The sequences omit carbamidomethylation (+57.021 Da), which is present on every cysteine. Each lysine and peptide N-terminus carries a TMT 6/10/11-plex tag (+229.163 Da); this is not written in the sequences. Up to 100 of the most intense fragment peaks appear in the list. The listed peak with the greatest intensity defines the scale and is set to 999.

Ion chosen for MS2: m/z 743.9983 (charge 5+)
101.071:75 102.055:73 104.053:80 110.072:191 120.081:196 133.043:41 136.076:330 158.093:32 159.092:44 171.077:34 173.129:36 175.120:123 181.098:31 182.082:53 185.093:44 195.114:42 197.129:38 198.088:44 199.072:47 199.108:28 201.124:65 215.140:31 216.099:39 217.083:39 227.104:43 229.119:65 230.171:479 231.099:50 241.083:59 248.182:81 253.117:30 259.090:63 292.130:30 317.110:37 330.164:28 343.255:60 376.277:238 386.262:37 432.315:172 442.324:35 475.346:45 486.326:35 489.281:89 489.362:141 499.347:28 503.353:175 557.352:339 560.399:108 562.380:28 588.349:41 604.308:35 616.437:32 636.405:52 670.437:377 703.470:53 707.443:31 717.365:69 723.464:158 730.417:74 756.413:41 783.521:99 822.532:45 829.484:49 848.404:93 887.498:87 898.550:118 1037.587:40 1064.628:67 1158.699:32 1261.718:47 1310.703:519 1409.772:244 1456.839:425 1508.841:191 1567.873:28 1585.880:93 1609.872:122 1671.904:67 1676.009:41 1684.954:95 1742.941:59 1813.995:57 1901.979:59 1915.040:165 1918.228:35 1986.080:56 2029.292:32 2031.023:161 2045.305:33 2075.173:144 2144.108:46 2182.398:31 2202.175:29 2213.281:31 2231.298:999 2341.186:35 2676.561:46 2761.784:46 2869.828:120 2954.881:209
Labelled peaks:
- 175.120: y1
- 489.281: y5
- 588.349: y6
- 887.498: y9
- 1456.839: y12
- 1585.880: y13
- 1684.954: y14
- 1813.995: y15
- 1915.040: y16
- 1986.080: y17
- 343.255: b1
- 442.324: b2
- 557.352: b3
- 670.437: b4
- 783.521: b5
- 898.550: b6
- 1742.941: b30^2
- 158.093: y1-17
- 1567.873: y13-18
- 317.110: internal-GSGD
- 756.413: internal-PKDGE
- 102.055: immonium E
- 230.171: whole tag
Peptide call: IVDIIDTTGSGDVNTATEVEPKDGEIVGLSGR (confidence 99%)
Modified residues: only the fixed ones; Mass error: -0.5 ppm; Matched intensity: 30%; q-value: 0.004; Species: Homo sapiens; Neutral mass: 3714.955 Da

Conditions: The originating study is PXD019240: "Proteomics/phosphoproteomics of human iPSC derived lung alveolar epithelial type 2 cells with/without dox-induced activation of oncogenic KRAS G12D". The sample originates from Homo sapiens. Sample details: strain: iPSC line with NKX2-1 GFP and SFTPC tdTomato reporters; material: iPSC-derived alveolar epithelial type 2 cells; genotype: doxycycline-inducible KRAS G12D in AAVS1; extract: whole proteome; tmt mix: doxycycline vs vehicle. The digesting enzyme was trypsin. Analysis was carried out on Q Exactive HF-X. Note that fragments of known charge are reported as if singly charged.